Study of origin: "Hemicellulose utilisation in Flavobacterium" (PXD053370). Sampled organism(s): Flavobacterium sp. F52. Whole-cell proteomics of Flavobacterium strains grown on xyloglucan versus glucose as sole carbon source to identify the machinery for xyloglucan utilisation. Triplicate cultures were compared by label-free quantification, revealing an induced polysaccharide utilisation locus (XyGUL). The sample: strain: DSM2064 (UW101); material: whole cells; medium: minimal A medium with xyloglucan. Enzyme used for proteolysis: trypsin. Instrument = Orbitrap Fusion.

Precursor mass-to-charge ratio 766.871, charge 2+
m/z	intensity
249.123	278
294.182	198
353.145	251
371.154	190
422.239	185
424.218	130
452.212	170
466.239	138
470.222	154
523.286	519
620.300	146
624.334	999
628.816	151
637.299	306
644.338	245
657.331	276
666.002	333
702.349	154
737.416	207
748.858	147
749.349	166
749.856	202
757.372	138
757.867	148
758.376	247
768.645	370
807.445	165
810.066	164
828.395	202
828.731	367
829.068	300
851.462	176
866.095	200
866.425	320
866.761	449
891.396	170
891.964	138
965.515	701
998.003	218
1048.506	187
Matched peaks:
294.182: y2 +FK
422.239: y3 +Q
523.286: y4 +T
624.334: y5 +T
737.416: y6 +L
851.462: y7 +N
628.816: y11 2+
702.349: y12 2+ +F
620.300: y11-NH3 2+
891.396: b8-H2O
249.123: a2
757.867: p-H2O 2+
Proposed sequence: EFGSFNNLTTQFK
Posterior probability: 99%
PTMs: none
Formula: C70H101N17O22
Explained intensity: 33%
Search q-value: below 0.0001
Measured neutral mass: 1531.727 Da